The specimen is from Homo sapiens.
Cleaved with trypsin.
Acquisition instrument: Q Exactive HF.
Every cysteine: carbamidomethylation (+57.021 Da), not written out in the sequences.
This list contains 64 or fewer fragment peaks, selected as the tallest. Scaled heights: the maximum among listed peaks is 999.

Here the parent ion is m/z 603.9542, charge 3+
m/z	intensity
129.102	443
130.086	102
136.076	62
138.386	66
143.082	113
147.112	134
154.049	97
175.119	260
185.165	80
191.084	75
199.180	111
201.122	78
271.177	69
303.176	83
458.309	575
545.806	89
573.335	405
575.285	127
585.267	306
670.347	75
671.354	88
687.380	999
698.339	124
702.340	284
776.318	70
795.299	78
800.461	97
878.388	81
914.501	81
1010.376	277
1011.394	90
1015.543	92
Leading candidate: SMEDKGM[+15.9949]TNINDGLLR [about even, 45%]; SM[+15.9949]EDKGMTNINDGLLR [about even, 45%]
The site of the modification is ambiguous.
Protein match: Inter-alpha-trypsin inhibitor heavy chain H3 (ITIH3, Q06033); Protein positions: 353-368; Species: Homo sapiens
Peak assignments (first sequence): 175.119 y1, 458.309 y4, 573.335 y5, 687.380 y6, 800.461 y7, 914.501 y8, 1015.543 y9, 795.299 b7, 1010.376 b9, 271.177 y2-NH3, 670.347 y6-NH3, 191.084 a2